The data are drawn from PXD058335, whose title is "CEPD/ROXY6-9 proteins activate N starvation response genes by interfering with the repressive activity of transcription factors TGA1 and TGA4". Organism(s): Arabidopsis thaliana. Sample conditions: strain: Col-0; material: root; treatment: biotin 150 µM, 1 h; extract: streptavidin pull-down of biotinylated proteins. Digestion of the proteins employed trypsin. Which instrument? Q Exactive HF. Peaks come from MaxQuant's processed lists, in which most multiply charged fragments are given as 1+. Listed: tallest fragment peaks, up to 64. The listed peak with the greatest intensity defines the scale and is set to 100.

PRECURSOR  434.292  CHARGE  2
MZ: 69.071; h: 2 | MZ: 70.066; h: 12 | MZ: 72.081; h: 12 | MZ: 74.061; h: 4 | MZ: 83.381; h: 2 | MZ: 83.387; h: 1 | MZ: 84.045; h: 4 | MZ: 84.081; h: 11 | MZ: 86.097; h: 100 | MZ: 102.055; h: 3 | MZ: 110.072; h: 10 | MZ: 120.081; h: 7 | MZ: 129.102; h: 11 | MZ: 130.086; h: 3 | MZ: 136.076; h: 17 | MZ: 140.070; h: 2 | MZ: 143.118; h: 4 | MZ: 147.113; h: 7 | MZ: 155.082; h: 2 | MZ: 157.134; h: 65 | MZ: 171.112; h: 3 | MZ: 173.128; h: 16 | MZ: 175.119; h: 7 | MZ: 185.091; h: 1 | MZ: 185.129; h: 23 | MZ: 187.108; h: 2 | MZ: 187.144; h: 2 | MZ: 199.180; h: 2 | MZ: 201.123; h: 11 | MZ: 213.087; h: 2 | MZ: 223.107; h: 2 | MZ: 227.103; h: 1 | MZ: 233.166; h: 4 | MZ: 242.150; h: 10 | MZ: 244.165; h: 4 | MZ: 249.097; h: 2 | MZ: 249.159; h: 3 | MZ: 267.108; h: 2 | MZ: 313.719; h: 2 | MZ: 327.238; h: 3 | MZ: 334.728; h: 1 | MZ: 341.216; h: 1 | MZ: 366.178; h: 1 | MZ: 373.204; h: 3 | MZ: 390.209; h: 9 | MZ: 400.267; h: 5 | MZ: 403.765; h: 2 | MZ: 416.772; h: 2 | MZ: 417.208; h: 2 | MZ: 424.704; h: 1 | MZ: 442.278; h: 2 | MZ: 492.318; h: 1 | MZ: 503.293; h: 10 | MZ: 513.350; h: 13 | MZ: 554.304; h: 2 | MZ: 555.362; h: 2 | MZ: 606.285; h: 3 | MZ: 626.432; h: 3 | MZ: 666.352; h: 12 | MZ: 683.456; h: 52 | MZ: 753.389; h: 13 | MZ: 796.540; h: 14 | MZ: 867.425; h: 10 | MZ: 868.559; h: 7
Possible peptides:
1) ALGLIRPK (99%)
Mods: none
Chemical formula: C40H74N12O9
Matched intensity: 61%
Bond coverage: 7 of 7
Residues the ladder does not order: none
Interpreted peaks: 147.113 y1 | 244.165 y2 | 400.267 y3 | 513.350 y4 | 626.432 y5 | 313.719 y5++ | 683.456 y6 | 796.540 y7 | 185.129 b2 | 242.150 b3 | 129.102 y1-H2O | 130.086 y1-NH3 | 157.134 a2 | 143.118 int(LG-CO) | 171.112 int(LG) | 70.066 imm P | 84.081 imm K-NH3 | 86.097 imm L/I